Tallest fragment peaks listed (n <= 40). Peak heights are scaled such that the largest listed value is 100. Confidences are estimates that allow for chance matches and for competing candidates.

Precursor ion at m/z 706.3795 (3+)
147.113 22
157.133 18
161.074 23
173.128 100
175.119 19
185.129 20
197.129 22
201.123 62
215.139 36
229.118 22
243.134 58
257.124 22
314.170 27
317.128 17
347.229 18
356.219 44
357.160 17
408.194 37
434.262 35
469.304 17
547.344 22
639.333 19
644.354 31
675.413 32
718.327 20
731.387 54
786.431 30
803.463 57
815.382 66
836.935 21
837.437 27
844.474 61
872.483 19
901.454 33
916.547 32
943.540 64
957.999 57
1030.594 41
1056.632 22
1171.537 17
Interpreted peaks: 147.113 = y_1; 161.074 = a_2; 317.128 = b_3; 347.229 = y_3; 434.262 = y_4; 547.344 = y_5; 786.431 = y_7-NH3; 803.463 = y_7; 916.547 = y_8; 1030.594 = y_9
Match: GMQQIDLTSLNIQQLSSLK [0.99]
Molecular formula: C90H157N25O31S; Cleavages seen: 8 of 18; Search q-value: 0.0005; From protein: Prefoldin subunit 5 (PSYICH_LOCUS13999, A0A9P0D9X1); Protein positions: 11-29; Taxon: Psylliodes chrysocephalus; Measured neutral mass: 2116.117 Da

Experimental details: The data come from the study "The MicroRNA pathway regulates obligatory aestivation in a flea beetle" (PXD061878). The analysed material came from Psylliodes chrysocephalus. Recorded for this sample: material: whole body, adult females (pool of 4). Digestion of the proteins employed trypsin. Measured on Q Exactive (HCD).